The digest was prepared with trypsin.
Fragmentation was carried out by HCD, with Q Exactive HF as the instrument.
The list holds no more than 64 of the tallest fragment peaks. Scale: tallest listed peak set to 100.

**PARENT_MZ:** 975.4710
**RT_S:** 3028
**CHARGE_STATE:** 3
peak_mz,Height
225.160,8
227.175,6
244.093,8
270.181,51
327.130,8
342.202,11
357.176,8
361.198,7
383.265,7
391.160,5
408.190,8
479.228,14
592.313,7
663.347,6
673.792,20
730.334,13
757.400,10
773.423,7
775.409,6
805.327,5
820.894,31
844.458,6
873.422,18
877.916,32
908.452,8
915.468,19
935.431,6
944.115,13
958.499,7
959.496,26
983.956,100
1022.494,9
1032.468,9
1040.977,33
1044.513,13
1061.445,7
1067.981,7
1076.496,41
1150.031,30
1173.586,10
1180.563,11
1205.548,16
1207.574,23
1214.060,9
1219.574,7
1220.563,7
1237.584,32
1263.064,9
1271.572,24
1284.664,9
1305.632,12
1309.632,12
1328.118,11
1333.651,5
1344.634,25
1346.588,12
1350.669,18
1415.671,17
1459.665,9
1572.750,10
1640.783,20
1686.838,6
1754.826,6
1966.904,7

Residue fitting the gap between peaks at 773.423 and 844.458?
The separation is 71.035, consistent with alanine (A) at residue mass 71.037.

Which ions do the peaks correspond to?
| m/z | ion |
|---|---|
| 227.18 | int(IL) |
| 244.09 | int(DQ) |
| 270.18 | b3 |
| 327.13 | int(NPD) |
| 342.20 | int(ILD) |
| 357.18 | int(LDQ) |
| 361.20 | y2 |
| 383.27 | b4 |
| 391.16 | int(DQF) |
| 757.40 | y6 |
| 773.42 | b7 |
| 820.89 | y14^2 |
| 844.46 | b8 |
| 877.92 | y15^2 |
| 915.47 | y8 |
| 935.43 | y16^2 |
| 958.50 | b9 |
| 983.96 | y17^2 |
| 1032.47 | y18-17^2 |
| 1040.98 | y18^2 |
| 1044.51 | y9 |
| 1067.98 | y19-17^2 |
| 1076.50 | y19^2 |
| 1150.03 | y20^2 |
| 1205.55 | y21-17^2 |
| 1207.57 | y10 |
| 1214.06 | y21^2 |
| 1263.06 | y22-17^2 |
| 1271.57 | y22^2 |
| 1328.12 | y23^2 |
| 1344.63 | y11 |
| 1415.67 | y12 |
| 1640.78 | y14 |
| 1754.83 | y15 |
| 1966.90 | y17 |

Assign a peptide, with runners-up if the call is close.
GVILDQFANPDNPQAHYEGTGPEIWR 99%